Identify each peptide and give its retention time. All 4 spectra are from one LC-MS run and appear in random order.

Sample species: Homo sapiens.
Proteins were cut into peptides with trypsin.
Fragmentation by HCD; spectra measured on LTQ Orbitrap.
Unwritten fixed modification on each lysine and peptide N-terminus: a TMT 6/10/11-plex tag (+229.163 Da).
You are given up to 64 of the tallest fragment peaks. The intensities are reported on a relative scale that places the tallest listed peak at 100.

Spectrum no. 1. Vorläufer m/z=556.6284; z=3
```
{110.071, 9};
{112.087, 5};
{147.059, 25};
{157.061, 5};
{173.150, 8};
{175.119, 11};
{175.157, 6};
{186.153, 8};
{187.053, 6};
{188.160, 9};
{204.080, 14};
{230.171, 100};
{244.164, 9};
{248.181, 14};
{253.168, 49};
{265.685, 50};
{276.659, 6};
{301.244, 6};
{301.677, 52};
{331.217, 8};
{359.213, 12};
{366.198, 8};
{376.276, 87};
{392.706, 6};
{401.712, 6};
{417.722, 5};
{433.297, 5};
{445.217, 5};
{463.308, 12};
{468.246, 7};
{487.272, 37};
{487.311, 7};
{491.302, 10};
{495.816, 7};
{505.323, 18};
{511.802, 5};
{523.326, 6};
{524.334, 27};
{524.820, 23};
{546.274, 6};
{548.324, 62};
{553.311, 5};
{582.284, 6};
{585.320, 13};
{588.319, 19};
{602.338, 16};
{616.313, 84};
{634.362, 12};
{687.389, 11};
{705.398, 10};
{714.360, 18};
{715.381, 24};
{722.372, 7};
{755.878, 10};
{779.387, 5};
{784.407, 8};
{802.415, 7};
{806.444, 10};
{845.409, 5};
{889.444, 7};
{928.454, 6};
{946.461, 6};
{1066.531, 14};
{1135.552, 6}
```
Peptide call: TRN(+0.98)EMTAEEK
Chance of being right: 0.99
Assigned peaks: y1+ = 376.276 | y2+ = 505.323 | y3+ = 634.362 | y4+ = 705.398 | y5+ = 806.444 | y7+ = 1066.531 | b1+ = 331.217 | b2+ = 487.311 | b2++ = 244.164 | b3+ = 602.338 | b3++ = 301.677 | b4++ = 366.198 | b8++ = 582.284 | y4-H2O+ = 687.389 | b3-NH3+ = 585.320 | b4-NH3+ = 714.360 | b5-NH3+ = 845.409 | b6-NH3+ = 946.461 | Imm-R-NH3 = 112.087 | cleaved tag = 230.171
Retention time: 34.2 min

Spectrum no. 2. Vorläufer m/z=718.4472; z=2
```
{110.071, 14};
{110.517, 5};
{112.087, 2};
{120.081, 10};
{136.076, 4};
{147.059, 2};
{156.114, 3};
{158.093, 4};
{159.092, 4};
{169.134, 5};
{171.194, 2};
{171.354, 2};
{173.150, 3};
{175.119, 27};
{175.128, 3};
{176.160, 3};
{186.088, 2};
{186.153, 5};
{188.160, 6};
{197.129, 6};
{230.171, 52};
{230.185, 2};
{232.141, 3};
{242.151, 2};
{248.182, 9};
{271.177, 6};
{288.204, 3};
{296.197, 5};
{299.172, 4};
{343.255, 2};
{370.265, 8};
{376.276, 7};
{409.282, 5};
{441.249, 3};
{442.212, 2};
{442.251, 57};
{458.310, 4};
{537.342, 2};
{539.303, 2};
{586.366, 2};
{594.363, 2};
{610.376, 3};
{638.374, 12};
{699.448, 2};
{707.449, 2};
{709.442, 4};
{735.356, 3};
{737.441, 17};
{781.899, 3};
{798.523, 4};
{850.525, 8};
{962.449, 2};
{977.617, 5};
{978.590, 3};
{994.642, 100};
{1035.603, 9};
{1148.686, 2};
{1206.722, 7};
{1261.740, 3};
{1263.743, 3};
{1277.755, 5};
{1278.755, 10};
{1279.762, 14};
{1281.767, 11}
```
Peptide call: PDPVVLQGIIR
Chance of being right: 0.99
Assigned peaks: y1+ = 175.119 | y2+ = 288.204 | y4+ = 458.310 | y5+ = 586.366 | y6+ = 699.448 | y7+ = 798.523 | y9+ = 994.642 | b2+ = 442.251 | b3+ = 539.303 | b4+ = 638.374 | b5+ = 737.441 | b6+ = 850.525 | b7+ = 978.590 | b8+ = 1035.603 | b9+ = 1148.686 | y1-NH3+ = 158.093 | y2-NH3+ = 271.177 | y9-NH3+ = 977.617 | a4+ = 610.376 | prec-H2O++ = 709.442 | internal-PV-CO = 169.134 | internal-QG = 186.088 | internal-PV = 197.129 | internal-LQ = 242.151 | internal-PVV = 296.197 | internal-LQG = 299.172 | internal-PVVL = 409.282 | internal-PVVLQ = 537.342 | internal-PVVLQG = 594.363 | Imm-R-NH3 = 112.087 | cleaved tag = 230.171
Retention time: 100.2 min

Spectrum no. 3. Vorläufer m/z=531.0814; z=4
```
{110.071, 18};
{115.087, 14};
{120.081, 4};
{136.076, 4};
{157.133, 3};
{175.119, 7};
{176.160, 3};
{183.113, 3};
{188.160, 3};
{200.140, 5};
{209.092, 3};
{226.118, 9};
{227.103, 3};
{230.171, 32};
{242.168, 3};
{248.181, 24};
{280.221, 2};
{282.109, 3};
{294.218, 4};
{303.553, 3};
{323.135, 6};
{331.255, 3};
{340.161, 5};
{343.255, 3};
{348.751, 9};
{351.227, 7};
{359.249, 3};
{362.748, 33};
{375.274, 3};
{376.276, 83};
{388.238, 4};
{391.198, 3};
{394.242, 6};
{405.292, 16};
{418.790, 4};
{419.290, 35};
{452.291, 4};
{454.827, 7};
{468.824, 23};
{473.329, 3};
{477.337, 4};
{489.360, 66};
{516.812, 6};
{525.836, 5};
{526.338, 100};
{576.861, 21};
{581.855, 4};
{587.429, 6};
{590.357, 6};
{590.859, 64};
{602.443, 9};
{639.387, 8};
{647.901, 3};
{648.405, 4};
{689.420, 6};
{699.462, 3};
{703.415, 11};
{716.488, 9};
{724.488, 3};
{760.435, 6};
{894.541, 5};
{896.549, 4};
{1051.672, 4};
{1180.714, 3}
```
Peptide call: KHLVDEPQNLIK
Chance of being right: 0.99
Assigned peaks: y1+ = 376.276 | y2+ = 489.360 | y3+ = 602.443 | y4+ = 716.488 | b1+ = 587.429 | b1++ = 294.218 | b2+ = 724.488 | b2++ = 362.748 | b2+++ = 242.168 | b3++ = 419.290 | b4++ = 468.824 | b5+ = 1051.672 | b5++ = 526.338 | b5+++ = 351.227 | b6+ = 1180.714 | b6++ = 590.859 | b6+++ = 394.242 | b7++ = 639.387 | b8++ = 703.415 | b9++ = 760.435 | y1-NH3+ = 359.249 | y4-NH3+ = 699.462 | b6-H2O++ = 581.855 | internal-EP-H2O = 209.092 | internal-PQ = 226.118 | internal-EP = 227.103 | internal-PQN = 340.161 | Imm-H = 110.071 | cleaved tag = 230.171
Retention time: 68.1 min

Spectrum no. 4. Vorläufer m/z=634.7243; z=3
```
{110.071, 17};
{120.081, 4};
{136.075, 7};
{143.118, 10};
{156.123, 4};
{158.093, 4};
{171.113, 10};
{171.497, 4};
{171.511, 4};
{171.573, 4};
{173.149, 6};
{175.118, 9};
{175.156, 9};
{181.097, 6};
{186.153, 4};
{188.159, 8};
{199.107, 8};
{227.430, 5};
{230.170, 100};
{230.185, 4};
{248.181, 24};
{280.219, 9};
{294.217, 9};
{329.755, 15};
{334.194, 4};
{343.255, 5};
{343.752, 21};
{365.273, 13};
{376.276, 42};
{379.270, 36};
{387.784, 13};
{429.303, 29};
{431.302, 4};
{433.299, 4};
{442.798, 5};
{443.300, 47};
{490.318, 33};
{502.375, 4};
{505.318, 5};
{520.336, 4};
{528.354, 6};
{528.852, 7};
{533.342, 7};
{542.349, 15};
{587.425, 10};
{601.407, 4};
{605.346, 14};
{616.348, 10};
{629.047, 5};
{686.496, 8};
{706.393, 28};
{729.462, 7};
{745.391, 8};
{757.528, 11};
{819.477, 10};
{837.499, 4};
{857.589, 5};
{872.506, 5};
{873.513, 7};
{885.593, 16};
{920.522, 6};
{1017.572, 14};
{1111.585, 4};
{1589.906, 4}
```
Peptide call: KVAQPTITDNK
Chance of being right: 0.99
Assigned peaks: y1+ = 376.276 | y2+ = 490.318 | y3+ = 605.346 | y4+ = 706.393 | y5+ = 819.477 | y6+ = 920.522 | y7+ = 1017.572 | b1+ = 587.425 | b1++ = 294.217 | b2+ = 686.496 | b2++ = 343.752 | b3+ = 757.528 | b3++ = 379.270 | b4+ = 885.593 | b4++ = 443.300 | b6++ = 542.349 | b6-H2O++ = 533.342 | prec-NH3+++ = 629.047 | internal-VA-CO = 143.118 | internal-VA = 171.113 | internal-PT-H2O = 181.097 | internal-PT = 199.107 | cleaved tag = 230.170
Retention time: 54.4 min